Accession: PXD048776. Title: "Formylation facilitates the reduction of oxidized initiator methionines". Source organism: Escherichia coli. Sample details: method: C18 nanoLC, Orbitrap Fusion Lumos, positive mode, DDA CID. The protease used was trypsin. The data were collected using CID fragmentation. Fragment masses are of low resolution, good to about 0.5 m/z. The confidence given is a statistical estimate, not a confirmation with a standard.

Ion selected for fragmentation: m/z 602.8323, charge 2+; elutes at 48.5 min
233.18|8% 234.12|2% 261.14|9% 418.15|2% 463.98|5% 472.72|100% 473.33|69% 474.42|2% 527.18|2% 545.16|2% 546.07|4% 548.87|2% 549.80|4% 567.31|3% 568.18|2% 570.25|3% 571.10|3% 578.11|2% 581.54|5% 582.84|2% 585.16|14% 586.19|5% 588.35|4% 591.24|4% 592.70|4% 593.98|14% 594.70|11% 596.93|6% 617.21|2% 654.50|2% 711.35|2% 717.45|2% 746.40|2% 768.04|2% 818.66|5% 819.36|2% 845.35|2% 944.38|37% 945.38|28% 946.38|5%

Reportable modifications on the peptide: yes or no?
No reportable modification.

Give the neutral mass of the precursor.
M = (m/z − 1.00728) × 2 = 1203.650 Da.

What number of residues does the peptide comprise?
The peptide is 11 residues long.

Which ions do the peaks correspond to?
418.15 is y4, 617.21 is y6 +QA, 944.38 is y9 +PTE, 472.72 is y9^2+, 261.14 is b2 +FL, 588.35 is b5 +PTE, 570.25 is b5-H2O, 233.18 is a2, 593.98 is precursor-H2O^2+, 594.70 is precursor-NH3^2+

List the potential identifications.
FLPTEQAGTLK
Probability: 0.99
Competing matches: nothing close

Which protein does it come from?
Uncharacterized protein YhiI (yhiI, P37626), residues 253 to 263.

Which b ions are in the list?
b2 and b5.

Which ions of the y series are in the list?
y4, y6 and y9.